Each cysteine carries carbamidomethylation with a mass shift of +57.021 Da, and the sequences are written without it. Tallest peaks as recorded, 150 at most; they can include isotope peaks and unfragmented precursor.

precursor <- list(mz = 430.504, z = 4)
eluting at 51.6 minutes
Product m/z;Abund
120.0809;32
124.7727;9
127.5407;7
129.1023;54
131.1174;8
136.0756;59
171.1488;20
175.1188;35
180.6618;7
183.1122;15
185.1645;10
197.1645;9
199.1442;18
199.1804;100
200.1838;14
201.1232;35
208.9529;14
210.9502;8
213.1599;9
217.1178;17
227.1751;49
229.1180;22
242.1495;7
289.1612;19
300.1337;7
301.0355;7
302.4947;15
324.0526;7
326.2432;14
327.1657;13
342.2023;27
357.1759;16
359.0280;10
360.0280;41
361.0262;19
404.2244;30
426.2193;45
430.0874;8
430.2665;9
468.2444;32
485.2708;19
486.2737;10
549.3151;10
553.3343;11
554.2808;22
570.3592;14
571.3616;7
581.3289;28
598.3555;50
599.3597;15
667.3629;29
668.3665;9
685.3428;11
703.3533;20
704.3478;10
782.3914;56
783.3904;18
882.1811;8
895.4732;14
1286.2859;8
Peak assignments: {"175.12": "y1 +R", "289.16": "y2 +N", "426.22": "y3 +H", "554.28": "y4 +Q", "667.36": "y5 +L", "782.39": "y6 +D", "895.47": "y7 +L", "485.27": "b4", "598.36": "b5 +L", "468.24": "b4-NH3", "581.33": "b5-NH3", "570.36": "a5", "342.20": "int LLD", "357.18": "int LEN", "486.27": "b4 isotope", "571.36": "a5 isotope", "599.36": "b5 isotope", "668.37": "y5 isotope", "783.39": "y6 isotope"}
Suggested sequence: KLENLLLLDLQHNR, near certain
Modified residues: none
Elemental formula: C76H131N23O22
Calculated monoisotopic mass: 1717.9839 Da
Intensity explained: 37%
Bond coverage: 9 of 13
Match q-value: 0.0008
Protein: Prolargin (PRELP, P51888)
Residues: 193-206
Protein's organism: Homo sapiens
Stretches of unproven order: K1-N4

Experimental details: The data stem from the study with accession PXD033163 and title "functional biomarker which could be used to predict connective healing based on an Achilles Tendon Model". Origin (species): Homo sapiens. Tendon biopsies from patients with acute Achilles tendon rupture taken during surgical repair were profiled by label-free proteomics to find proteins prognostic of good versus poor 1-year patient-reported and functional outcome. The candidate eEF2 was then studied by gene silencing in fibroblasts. Experimental condition: material: Achilles tendon biopsy; clinical group: acute Achilles tendon rupture; method: C18 nanoLC, Q Exactive HF, data-dependent HCD. The peptides result from digestion with trypsin. Tandem mass spectra were obtained by HCD.